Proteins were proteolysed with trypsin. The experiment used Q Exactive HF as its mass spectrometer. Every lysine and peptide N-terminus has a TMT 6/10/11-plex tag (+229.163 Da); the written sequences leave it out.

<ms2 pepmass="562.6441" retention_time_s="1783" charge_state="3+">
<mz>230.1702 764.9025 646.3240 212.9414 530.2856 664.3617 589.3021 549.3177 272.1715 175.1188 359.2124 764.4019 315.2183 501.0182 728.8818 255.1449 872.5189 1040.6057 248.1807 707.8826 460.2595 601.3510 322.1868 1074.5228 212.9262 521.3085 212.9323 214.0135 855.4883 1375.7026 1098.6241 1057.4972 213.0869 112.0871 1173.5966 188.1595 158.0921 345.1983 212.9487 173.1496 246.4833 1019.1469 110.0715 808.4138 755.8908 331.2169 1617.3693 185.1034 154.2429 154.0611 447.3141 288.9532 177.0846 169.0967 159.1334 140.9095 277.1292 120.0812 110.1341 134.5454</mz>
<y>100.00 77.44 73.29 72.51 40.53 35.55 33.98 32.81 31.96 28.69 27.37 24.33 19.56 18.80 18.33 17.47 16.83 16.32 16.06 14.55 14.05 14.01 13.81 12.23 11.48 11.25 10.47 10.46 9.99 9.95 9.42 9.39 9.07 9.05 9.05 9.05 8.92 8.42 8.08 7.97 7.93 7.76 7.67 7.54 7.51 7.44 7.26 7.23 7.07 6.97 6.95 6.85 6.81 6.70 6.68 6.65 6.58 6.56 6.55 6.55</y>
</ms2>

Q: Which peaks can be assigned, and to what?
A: 112.0871 -> Imm-R-NH3; 158.0921 -> y1-NH3; 175.1188 -> y1; 230.1702 -> tag ion; 255.1449 -> y2-NH3; 272.1715 -> y2; 315.2183 -> y3++; 331.2169 -> a1; 359.2124 -> b1; 460.2595 -> b2; 549.3177 -> y9++; 589.3021 -> b3; 601.3510 -> int. GGEK; 646.3240 -> b4; 664.3617 -> y11++; 707.8826 -> b10++; 855.4883 -> y6-NH3; 872.5189 -> y6; 1040.6057 -> y8; 1057.4972 -> b9

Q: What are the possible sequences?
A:
1) ETEGPAGGEKPR 99%

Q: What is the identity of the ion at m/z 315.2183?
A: You are looking at y3++ at m/z 315.2183, which corresponds to the last 3 residues (KPR), charge 2+.

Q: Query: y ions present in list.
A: y1, y2, y3, y6, y8, y9 and y11.